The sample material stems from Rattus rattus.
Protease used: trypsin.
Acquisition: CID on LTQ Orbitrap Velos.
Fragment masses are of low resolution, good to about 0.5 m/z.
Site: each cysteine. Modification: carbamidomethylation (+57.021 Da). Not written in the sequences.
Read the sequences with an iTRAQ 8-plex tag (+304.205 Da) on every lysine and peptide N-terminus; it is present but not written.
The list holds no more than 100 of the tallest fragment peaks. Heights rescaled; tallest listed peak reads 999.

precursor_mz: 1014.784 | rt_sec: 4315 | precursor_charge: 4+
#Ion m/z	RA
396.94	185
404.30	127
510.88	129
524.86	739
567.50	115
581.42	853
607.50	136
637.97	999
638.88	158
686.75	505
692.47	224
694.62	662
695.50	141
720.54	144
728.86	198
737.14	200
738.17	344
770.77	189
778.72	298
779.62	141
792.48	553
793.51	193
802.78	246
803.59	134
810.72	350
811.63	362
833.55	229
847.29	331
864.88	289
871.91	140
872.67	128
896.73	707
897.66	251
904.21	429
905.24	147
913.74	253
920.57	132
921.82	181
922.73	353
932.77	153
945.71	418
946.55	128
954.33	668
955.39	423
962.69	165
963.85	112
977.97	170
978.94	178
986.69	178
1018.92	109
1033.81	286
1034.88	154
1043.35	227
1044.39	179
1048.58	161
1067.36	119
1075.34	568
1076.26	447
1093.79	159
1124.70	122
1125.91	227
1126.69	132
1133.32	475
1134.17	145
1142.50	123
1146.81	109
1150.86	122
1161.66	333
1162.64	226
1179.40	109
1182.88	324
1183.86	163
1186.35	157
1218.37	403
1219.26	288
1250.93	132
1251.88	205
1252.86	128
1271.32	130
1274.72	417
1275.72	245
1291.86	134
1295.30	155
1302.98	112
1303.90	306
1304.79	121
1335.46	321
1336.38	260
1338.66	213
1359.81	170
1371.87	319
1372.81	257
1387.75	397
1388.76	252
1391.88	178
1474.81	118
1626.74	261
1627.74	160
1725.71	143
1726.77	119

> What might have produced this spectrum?
SREDQQLLLSM(ox)ANTLEDGDM(ox)TPQLAEIIKR
Probability correct: 0.99
Other contenders: -

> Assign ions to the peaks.
b4++ (396.94), b6++ (524.86), b7++ (581.42), y2 (607.50), b8++ or y8++ (637.97), y9++ (686.75), b9++ (694.62), y3 (720.54), y10++ (737.14), b10++ (738.17), b4 (792.48), b4 iso1 (793.51), y11++ (810.72), b11++ (811.63), y4 (833.55), b12++ (847.29), y13++ (896.73), b13++ (904.21), b5 (920.57), y5 (962.69), y5 iso1 (963.85), y6 (1033.81), y6 iso1 (1034.88), b6 (1048.58), y16++ (1075.34), y17++ (1125.91), b17++ (1133.32), y7 (1146.81), b7 or b18++ (1161.66), y18++ (1182.88), y19++ (1218.37), b8 (1274.72), b8 iso1 (1275.72), y20++ (1291.86), y21++ (1335.46), a9 (1359.81), y9 (1371.87), y9 iso1 (1372.81), b9 (1387.75), b9 iso1 (1388.76), y22++ or b22++ (1391.88), b10 (1474.81), b28++ (1725.71)

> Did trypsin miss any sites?
The number of missed sites is 2: after R2 and K29.

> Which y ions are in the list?
y2, y3, y4, y5, y6, y7, y9, y10, y11, y13, y16, y17, y18, y19, y20 and y21.

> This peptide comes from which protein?
Guanine nucleotide-binding protein G(t) subunit alpha-3 (Gnat3, P29348, Rattus norvegicus), residues 100 to 129.